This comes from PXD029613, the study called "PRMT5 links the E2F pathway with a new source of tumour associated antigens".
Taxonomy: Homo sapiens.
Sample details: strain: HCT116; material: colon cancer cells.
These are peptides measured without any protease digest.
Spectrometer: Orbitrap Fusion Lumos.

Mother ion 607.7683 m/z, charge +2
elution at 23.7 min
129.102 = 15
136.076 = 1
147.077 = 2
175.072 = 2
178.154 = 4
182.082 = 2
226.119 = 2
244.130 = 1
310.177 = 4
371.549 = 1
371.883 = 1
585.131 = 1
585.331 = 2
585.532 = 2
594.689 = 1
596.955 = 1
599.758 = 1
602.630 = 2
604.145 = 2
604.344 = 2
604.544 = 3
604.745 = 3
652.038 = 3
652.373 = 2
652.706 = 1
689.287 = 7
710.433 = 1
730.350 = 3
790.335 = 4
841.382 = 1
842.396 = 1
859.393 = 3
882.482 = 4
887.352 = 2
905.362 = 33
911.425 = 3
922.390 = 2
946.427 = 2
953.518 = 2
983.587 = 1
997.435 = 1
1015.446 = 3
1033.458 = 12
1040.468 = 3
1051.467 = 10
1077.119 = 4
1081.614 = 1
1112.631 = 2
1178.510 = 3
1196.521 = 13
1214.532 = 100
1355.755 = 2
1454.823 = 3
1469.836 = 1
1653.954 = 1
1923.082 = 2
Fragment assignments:
182.082,y1
310.177,y2
911.425,y8
1040.468,y9
175.072,b2
689.287,b7
790.335,b8
905.362,b9
1033.458,b10
887.352,b9-H2O
1015.446,b10-H2O
147.077,a2
1214.532,precursor
136.076,Y immonium
Best candidate: SSEGRGDTDKY
Assignment confidence: 99%
Next best: n/a
Formula: C48H75N15O22
Share of listed intensity explained: 60%
Bond coverage: 6 of 10
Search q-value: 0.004
Precursor neutral mass: 1213.522 Da
Residues whose order the peaks leave open: G4-D7